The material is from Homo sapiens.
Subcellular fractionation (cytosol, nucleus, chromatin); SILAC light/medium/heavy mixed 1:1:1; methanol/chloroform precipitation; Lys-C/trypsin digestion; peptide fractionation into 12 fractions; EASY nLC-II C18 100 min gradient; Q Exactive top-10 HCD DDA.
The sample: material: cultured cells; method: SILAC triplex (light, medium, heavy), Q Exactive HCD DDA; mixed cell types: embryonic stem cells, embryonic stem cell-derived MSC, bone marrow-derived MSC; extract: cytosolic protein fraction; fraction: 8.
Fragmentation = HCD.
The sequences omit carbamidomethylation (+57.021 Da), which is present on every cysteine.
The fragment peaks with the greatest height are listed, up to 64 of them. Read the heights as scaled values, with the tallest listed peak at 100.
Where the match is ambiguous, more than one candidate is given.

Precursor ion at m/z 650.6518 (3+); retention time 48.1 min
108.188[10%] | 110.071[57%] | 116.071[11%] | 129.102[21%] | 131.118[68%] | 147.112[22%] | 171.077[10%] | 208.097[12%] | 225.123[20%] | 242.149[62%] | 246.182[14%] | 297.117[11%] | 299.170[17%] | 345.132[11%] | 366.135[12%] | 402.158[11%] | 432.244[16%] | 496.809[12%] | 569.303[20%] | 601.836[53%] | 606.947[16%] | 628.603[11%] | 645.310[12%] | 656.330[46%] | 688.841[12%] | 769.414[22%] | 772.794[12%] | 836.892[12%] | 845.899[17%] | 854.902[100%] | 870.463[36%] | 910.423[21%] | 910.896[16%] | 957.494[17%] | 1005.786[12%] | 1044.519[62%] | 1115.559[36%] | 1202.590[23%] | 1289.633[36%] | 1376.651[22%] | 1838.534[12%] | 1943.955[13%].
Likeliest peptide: IQGSSTSSSASSTLSHGEVK
Reliability: high
Modifications: none
Chemical formula: C78H132N24O34
Theoretical neutral mass: 1948.9338 Da
Precursor mass error: -0.1 ppm
Bonds covered: 15 of 19
From protein: Disco-interacting protein 2 homolog B (DIP2B, Q9P265)
Residues: 179-198
Taxon: Homo sapiens
Observed mass: 1948.934 Da
Residues the ladder does not order: I1-Q2, S4-T6, G17-E18
Peaks accounted for: y18++ = 854.902, y10 = 1044.519, b2 = 242.149, imm. H = 110.071, y6 = 656.330, y11 = 1115.559, y13 = 1289.633, y8 = 870.463, y12 = 1202.590, y1 = 147.112, y14 = 1376.651, y7 = 769.414, y1-H2O = 129.102, y19-NH3++ = 910.423, b2-NH3 = 225.123, y5 = 569.303, y18-H2O++ = 845.899, b3 = 299.170, y9 = 957.494, y4 = 432.244, y2 = 246.182, y13++ = 645.310, y14++ = 688.841